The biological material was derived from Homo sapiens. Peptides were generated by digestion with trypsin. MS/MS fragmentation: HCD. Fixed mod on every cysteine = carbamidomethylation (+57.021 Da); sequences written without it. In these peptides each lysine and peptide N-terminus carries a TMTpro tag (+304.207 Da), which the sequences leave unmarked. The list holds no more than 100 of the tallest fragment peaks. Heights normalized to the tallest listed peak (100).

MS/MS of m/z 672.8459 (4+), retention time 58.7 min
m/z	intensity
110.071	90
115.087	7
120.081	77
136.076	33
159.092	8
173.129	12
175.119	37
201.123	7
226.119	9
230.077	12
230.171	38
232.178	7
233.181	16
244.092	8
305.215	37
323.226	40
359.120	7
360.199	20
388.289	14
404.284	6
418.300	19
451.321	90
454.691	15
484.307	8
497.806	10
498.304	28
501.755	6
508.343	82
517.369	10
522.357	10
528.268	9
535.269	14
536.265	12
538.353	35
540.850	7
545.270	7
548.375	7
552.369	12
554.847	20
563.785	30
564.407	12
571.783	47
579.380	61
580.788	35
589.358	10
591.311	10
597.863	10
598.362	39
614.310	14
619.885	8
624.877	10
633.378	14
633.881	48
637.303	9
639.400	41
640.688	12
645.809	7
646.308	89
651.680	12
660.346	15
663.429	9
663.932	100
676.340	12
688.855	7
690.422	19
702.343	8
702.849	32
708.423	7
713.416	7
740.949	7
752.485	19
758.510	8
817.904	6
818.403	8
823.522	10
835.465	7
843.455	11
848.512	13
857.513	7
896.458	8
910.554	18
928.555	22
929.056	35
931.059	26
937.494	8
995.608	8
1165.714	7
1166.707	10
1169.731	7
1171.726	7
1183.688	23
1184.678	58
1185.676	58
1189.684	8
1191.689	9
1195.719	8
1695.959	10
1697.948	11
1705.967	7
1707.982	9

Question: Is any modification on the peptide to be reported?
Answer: Yes, oxidation on M1.

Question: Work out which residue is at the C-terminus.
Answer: K, lysine.

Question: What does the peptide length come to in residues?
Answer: The peptide has 19 residues.

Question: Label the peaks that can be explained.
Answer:
451.321,y(1)
508.343,y(2)
579.380,y(3)
708.423,y(4)
937.494,y(6)
676.340,b(3)
501.755,b(6)(2+)
545.270,b(7)(2+)
580.788,b(8)(2+)
646.308,b(9)(2+)
702.849,b(10)(2+)
536.265,b(7)-H2O(2+)
571.783,b(8)-H2O(2+)
637.303,b(9)-H2O(2+)
817.904,b(12)-H2O(2+)
818.403,b(12)-NH3(2+)
359.120,internal-DNE
110.071,immonium H
120.081,immonium F
305.215,whole tag

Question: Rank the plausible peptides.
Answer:
  M(+15.99)HSPQTSAMLFTVDNEAGK (99%)